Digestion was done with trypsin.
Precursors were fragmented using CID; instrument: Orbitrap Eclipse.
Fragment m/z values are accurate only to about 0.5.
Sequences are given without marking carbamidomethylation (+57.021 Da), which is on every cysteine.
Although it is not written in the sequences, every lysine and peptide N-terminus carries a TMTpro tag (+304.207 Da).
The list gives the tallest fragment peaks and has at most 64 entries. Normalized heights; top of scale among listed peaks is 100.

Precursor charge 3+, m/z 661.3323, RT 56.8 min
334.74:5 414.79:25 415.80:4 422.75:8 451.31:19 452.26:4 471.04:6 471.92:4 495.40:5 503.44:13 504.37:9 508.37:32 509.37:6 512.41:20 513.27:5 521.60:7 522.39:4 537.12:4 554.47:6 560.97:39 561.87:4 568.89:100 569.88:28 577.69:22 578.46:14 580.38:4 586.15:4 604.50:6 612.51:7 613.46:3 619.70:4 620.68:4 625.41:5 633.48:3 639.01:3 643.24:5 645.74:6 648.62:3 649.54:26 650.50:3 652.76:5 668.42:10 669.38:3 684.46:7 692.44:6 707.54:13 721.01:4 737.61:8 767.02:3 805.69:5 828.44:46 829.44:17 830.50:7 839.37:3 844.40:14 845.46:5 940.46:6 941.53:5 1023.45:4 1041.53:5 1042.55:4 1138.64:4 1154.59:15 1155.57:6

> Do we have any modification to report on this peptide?
Yes. What should be reported: oxidation on M3.

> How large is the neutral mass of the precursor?
A neutral mass of 1980.975 Da follows from (m/z − 1.00728) × 3.

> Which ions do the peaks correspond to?
451.31 -> y1+ +K; 508.37 -> y2+ +G; 668.42 -> y3+ +C; 334.74 -> y3++; 828.44 -> y4+ +C; 414.79 -> y4++; 839.37 -> b4+; 940.46 -> b5+ +T; 1041.53 -> b6+ +T; 1154.59 -> b7+ +I; 577.69 -> b7++; 737.61 -> b9++ +CC; 512.41 -> b6-H2O++; 568.89 -> b7-H2O++; 452.26 -> y1+ iso1; 509.37 -> y2+ iso1; 669.38 -> y3+ iso1; 829.44 -> y4+ iso1; 1155.57 -> b7+ iso1

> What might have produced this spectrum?
#1 NCM(ox)LTTICCGK, 99%

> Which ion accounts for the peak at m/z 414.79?
That peak, m/z 414.79, is y4++: the last 4 residues (CCGK), charge 2+.